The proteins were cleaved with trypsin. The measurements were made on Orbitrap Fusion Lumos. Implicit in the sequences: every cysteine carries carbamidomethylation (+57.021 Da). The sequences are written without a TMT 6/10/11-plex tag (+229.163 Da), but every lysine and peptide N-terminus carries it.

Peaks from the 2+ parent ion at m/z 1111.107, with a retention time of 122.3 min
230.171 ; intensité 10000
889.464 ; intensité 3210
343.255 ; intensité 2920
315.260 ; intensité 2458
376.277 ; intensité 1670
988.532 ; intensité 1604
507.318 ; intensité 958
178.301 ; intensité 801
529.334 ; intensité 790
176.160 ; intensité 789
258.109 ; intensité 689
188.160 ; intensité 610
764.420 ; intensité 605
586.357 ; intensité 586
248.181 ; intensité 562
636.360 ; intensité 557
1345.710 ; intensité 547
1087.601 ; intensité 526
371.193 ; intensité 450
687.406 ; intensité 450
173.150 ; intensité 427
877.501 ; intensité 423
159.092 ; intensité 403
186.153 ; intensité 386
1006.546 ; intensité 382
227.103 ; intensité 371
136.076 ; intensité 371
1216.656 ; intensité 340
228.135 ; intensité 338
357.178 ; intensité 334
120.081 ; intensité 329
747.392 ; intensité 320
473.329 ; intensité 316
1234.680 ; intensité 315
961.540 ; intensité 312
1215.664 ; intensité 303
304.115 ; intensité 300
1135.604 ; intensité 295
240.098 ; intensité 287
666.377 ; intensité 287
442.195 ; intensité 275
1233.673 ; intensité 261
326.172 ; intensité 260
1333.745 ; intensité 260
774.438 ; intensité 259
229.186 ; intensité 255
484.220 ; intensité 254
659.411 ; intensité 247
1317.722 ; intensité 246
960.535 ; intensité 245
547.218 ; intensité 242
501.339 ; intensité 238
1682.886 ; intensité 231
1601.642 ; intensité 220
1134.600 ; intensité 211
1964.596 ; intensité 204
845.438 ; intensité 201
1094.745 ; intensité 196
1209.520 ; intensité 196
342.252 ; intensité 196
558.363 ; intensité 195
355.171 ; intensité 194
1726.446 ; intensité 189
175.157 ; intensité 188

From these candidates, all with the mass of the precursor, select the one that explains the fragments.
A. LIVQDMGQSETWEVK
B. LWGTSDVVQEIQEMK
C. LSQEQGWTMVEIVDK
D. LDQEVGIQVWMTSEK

The answer is B, LWGTSDVVQEIQEMK.

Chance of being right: 99%
Ion assignments:
376.277  y1
507.318  y2
636.360  y3
764.420  y4
877.501  y5
1006.546  y6
1134.600  y7
1233.673  y8
343.255  b1
529.334  b2
586.357  b3
687.406  b4
774.438  b5
889.464  b6
988.532  b7
1087.601  b8
1215.664  b9
747.392  y4-NH3
1216.656  y8-NH3
315.260  a1
501.339  a2
558.363  a3
659.411  a4
960.535  a7
228.135  VQ internal
240.098  QE-H2O internal
258.109  QE internal
304.115  TSD internal
357.178  VQE internal
371.193  QEI internal
159.092  imm(W)
230.171  whole tag
1135.604  y7 iso1
1234.680  y8 iso1